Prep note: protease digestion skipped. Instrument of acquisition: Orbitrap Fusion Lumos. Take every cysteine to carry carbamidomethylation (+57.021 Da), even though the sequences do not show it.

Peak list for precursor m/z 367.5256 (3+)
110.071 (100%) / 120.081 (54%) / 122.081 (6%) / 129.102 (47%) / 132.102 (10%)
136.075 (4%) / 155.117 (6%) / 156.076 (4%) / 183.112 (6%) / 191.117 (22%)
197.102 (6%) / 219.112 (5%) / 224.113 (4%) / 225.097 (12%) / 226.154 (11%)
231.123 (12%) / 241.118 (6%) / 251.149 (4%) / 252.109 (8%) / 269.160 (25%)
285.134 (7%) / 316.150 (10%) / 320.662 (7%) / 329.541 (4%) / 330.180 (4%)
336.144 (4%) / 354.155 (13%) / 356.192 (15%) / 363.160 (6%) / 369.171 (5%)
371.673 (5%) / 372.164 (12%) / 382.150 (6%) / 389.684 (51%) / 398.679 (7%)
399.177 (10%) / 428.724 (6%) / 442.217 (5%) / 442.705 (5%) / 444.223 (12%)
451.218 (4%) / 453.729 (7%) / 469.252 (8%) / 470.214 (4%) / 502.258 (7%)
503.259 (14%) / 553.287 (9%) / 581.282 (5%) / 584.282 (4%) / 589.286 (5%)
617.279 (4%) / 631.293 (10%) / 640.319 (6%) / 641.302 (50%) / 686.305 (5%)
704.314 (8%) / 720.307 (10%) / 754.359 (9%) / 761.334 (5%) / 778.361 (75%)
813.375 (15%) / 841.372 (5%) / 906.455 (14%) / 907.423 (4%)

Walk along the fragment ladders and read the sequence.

A neutral mass of 1099.555 Da follows from the precursor at m/z 367.5256 with charge 3+.

The y-ion series, read from the C-terminus, with a start of 19.018 (water plus a proton):
y1 132.102: +113.084 = L/I
y2 269.160: +137.058 = H
y3 356.192: +87.032 = S
y4 503.259: +147.067 = F
y5 640.319: +137.060 = H
y6 754.359: +114.040 = N
Gap between the last y ion and the whole peptide (MH+): 346.20 = a gap (residues unknown)

Partial sequence: <gap 346.20>NHFSHL. Any L could be I.

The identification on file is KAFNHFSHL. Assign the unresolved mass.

- KAF: calculated 346.200, observed 346.20
Total: 1099.556 Da calculated, 1099.555 Da from the precursor.

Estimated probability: 99%
Ion assignments:
110.071 H immonium
120.081 F immonium
132.102 y1
183.112 b2-NH3
251.149 y2-H2O
269.160 y2
320.662 y5^2
330.180 b3-NH3
354.155 int. HFS-H2O
356.192 y3
369.171 y6-NH3^2
372.164 int. HFS
399.177 int. FNH
442.217 y7-H2O^2
442.705 y7-NH3^2
444.223 b4-NH3
451.218 y7^2
470.214 int. AFNH
503.259 y4
581.282 b5-NH3
640.319 y5
754.359 y6